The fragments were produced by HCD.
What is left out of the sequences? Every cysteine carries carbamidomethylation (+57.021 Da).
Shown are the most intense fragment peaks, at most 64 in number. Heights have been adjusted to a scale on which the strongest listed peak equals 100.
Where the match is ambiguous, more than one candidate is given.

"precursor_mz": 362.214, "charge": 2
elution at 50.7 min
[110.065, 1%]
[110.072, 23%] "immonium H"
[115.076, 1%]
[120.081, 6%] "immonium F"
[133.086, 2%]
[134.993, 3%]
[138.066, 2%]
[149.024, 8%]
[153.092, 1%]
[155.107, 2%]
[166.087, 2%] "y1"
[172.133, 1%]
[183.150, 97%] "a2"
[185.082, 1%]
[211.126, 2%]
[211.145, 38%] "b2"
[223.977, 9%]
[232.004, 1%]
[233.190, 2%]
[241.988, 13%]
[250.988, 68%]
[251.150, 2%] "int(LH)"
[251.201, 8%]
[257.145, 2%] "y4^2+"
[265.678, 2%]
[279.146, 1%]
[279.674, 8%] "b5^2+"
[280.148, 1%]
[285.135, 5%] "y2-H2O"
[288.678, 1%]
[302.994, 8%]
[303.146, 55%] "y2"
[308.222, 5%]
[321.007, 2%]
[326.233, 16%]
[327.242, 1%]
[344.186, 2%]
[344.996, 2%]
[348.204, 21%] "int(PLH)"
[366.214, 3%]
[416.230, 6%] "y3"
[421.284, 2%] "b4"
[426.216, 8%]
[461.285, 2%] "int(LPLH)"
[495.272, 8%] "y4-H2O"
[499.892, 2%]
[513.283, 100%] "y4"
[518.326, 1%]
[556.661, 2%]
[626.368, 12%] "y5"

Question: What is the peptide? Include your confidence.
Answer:
* PLPLHF (95%)

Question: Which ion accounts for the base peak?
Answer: The ion observed at m/z 513.283 is y4. It represents the last 4 residues (PLHF), charge 1+.

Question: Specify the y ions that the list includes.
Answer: y1, y2, y3, y4 and y5.